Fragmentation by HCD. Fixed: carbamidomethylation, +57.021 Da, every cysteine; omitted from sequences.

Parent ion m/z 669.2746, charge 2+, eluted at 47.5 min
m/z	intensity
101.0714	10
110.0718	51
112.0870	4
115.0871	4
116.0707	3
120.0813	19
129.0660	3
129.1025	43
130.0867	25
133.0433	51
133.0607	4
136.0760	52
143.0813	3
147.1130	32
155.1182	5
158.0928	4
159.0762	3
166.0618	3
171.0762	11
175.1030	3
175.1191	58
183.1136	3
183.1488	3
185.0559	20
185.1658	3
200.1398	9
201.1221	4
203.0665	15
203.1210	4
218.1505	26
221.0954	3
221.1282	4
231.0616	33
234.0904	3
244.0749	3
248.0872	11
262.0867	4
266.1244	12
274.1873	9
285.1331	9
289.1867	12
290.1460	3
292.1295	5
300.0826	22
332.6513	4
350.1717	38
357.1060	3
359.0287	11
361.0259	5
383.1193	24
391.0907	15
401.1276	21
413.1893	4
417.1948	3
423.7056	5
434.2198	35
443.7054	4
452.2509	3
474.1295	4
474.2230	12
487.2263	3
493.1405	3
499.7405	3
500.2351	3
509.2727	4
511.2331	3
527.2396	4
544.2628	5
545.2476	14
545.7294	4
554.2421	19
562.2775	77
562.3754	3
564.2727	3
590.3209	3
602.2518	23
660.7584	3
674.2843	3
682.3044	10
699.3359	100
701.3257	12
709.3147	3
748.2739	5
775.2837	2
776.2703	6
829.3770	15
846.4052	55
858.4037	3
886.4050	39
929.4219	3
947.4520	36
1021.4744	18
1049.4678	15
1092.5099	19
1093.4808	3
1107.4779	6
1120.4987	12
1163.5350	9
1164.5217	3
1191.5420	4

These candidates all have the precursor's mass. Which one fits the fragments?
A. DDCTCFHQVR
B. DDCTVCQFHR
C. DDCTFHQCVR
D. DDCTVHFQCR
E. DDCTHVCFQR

Best fit: C
How many b and y ions match? 10 for A, 9 for B, 14 for C, 9 for D and 9 for E.

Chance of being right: 99%
Peaks accounted for: 699.3359 -> y5, 562.2775 -> y4, 175.1191 -> y1, 846.4052 -> y6, 133.0433 -> imm. C(cam), 110.0718 -> imm. H, 350.1717 -> y5²⁺, 947.4520 -> y7, 434.2198 -> y3, 231.0616 -> b2, 120.0813 -> imm. F, 554.2421 -> y8²⁺, 391.0907 -> b3, 829.3770 -> y6-NH3, 203.0665 -> a2, 545.2476 -> y4-NH3, 266.1244 -> int. HQ, 682.3044 -> y5-NH3, 101.0714 -> imm. Q, 274.1873 -> y2, 285.1331 -> int. FH, 776.2703 -> b6, 1107.4779 -> y8, 748.2739 -> a6, 423.7056 -> y6²⁺, 544.2628 -> y4-H2O, 262.0867 -> int. CT, 112.0870 -> imm. R-NH3, 474.1295 -> b4-H2O, 158.0928 -> y1-NH3, 545.7294 -> y8-NH3²⁺, 234.0904 -> int. CT-CO, 660.7584 -> parent-NH3²⁺, 244.0749 -> int. CT-H2O, 417.1948 -> y3-NH3